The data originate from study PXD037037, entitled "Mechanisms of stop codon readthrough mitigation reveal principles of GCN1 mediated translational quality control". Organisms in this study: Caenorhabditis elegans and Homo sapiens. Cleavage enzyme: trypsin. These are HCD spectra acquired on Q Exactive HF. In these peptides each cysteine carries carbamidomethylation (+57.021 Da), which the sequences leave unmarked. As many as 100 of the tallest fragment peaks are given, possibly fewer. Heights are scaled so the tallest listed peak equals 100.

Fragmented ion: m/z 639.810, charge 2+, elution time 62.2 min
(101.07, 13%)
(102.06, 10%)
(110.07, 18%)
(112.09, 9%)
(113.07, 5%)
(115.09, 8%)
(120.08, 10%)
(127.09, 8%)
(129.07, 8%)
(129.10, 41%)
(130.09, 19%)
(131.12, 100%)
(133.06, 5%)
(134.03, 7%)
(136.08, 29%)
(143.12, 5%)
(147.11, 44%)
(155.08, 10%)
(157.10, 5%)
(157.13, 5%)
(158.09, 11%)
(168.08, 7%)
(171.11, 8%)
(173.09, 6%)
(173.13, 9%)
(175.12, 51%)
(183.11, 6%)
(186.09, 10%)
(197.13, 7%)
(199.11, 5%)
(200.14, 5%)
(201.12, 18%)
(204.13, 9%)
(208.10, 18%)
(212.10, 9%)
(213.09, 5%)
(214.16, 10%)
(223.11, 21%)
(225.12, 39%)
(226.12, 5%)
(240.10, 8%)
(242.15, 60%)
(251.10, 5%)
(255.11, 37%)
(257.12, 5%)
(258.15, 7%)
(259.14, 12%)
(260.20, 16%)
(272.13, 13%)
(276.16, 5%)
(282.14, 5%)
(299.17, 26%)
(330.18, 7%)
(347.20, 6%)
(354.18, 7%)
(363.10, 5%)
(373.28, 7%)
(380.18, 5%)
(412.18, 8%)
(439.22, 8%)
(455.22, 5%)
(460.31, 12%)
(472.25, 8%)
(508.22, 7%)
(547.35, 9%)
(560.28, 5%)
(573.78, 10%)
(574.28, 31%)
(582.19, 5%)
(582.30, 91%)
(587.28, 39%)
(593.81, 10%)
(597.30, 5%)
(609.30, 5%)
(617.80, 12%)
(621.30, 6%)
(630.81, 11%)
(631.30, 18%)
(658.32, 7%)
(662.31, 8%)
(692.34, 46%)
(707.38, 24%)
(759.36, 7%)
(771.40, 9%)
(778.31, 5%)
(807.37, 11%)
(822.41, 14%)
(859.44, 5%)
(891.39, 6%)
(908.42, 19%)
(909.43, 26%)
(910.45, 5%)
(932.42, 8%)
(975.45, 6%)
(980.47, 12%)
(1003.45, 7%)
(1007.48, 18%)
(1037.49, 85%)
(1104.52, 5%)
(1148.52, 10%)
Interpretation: no confident match
Measured neutral mass: 1277.605 Da